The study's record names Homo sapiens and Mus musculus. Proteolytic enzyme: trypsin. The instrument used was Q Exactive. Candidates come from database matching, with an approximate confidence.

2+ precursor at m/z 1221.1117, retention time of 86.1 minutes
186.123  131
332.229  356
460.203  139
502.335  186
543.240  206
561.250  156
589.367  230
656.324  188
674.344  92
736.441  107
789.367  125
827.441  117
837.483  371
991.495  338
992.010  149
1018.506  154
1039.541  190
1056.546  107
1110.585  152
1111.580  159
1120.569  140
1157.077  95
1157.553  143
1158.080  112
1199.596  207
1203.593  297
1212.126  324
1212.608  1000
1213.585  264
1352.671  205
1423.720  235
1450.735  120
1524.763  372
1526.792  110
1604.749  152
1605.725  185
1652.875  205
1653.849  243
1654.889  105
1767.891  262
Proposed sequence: TTQETIDKTANQASDTFSGIGKK (prob. 99%)
Modifications: none
Elemental formula: C102H169N29O40
Calculated mass: 2440.2082 Da
Mass error: +0.3 ppm
Explained intensity: 75%
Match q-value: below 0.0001
From protein: Adipogenesis regulatory factor (ADIRF, Q15847)
Species: Homo sapiens
Measured neutral mass: 2440.209 Da
Annotation:
186.123: internal-GK
332.229: y3
460.203: b4
502.335: y5
543.240: b5-18
561.250: b5
589.367: y6
656.324: b6-18
674.344: b6
736.441: y7
789.367: b7
837.483: y8
991.495: y19^2+
1018.506: b9
1039.541: y10
1110.585: y11
1111.580: y11 isotope
1203.593: b11
1212.126: parent-18^2+
1212.608: parent-17^2+
1352.671: y13
1423.720: y14
1524.763: y15
1604.749: b15
1652.875: y16
1767.891: y17